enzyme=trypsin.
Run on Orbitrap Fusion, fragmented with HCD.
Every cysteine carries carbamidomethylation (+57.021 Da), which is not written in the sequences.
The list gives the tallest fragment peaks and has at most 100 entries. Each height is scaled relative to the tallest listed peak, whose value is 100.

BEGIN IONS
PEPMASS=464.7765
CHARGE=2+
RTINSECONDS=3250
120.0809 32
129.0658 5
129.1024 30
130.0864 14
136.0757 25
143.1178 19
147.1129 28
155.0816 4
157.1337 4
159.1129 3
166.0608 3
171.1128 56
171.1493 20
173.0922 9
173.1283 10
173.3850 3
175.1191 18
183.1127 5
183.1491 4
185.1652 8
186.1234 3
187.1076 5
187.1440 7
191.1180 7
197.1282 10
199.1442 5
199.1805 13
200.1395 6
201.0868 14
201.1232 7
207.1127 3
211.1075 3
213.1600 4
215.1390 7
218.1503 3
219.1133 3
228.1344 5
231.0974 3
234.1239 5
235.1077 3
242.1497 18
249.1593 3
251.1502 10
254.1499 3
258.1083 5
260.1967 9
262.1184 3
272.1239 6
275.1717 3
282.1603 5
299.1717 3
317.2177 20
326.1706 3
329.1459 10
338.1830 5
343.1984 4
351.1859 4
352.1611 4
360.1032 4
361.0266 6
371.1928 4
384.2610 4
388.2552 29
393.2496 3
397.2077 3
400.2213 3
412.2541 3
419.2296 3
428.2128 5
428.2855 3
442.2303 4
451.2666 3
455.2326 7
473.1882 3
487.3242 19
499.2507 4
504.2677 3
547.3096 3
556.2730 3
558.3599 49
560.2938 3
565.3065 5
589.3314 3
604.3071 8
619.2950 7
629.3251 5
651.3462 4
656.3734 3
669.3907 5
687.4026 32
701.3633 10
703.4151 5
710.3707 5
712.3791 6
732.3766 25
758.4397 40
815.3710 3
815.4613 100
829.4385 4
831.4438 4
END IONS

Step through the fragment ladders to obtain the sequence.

Precursor m/z 464.7765 at 2+ works out to 927.538 Da neutral mass.

The y series goes from the C-terminus, and its starting value is water plus a proton (19.018):
y1 147.1129: +128.0951 = K
y2 260.1967: +113.0838 = L/I
y3 317.2177: +57.0210 = G
y4 388.2552: +71.0375 = A
y5 487.3242: +99.0690 = V
y6 558.3599: +71.0357 = A
y7 687.4026: +129.0427 = E
y8 758.4397: +71.0371 = A
y9 815.4613: +57.0216 = G
MH+ - last y ion: 113.08 = L/I

b ladder as read from the N-terminus, with a proton (1.007) as the base:
b2 171.1128: +170.1055 = possibly A + V, or G + L/I
b3 242.1497: +71.0369 = A
b4 371.1928: +129.0431 = E
b5 442.2303: +71.0375 = A

The peptide assignment is LGAEAVAGLK, for which the calculated mass is 927.539 Da. Note that the steps do not separate L from I.

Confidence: confident, 99%
Fragment annotation:
mz,ion
815.4613,y9+
171.1128,b2+
558.3599,y6+
758.4397,y8+
687.4026,y7+
129.1024,y1-H2O+
388.2552,y4+
147.1129,y1+
317.2177,y3+
143.1178,a2+
487.3242,y5+
242.1497,b3+
201.0868,int AE
130.0864,y1-NH3+
329.1459,int GAEA
260.1967,y2+
173.0922,int AE-CO
272.1239,int AEA
228.1344,int VAG
258.1083,int GAE
669.3907,y7-H2O+
129.0658,int GA
371.1928,b4+
651.3462,b8-H2O+
442.2303,b5+
343.1984,a4+
299.1717,int AVAG